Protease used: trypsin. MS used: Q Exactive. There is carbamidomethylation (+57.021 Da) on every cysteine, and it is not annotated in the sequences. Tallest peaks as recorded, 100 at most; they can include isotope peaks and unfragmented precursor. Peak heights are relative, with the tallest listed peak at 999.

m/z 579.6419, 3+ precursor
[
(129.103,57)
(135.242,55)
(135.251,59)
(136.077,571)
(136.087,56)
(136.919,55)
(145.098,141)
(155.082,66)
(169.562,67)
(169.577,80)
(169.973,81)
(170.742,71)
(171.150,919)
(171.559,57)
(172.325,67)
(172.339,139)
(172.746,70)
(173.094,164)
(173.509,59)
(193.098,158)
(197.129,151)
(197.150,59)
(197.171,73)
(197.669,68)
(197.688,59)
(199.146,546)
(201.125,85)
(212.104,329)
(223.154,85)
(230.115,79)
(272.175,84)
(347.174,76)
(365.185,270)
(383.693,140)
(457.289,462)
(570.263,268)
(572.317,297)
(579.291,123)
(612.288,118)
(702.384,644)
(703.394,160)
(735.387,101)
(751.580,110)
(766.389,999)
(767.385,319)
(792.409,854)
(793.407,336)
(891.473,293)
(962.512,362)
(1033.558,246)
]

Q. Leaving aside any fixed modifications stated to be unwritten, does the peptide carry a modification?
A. Yes, deamidation on N13.

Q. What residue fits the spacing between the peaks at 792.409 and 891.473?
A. Here the gap is 99.064, a match for valine (V) with its residue mass of 99.068.

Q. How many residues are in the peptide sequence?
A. 17 residues in total.

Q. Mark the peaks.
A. 272.175 is y2 +PR, 457.289 is y4 +GK, 572.317 is y5 +N(+0.98), 735.387 is y6 +Y, 792.409 is y7 +G, 891.473 is y8 +V, 962.512 is y9 +A, 1033.558 is y10 +A, 199.146 is b2 +VV, 171.150 is a2, 201.125 is int(VT), 136.077 is imm(Y), 793.407 is y7 isotope

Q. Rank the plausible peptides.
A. VVVTSSMAAVGYN(+0.98)GKPR
Est. probability: 99%
Runners-up: none found

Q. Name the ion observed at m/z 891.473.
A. The signal at m/z 891.473 is annotated y8: the last 8 residues (VGYNGKPR), charge 1+.

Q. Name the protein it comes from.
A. At5g19440 (At5g19440, Q29Q34), residues 125 to 141; it is shared, with other genes numbering 2.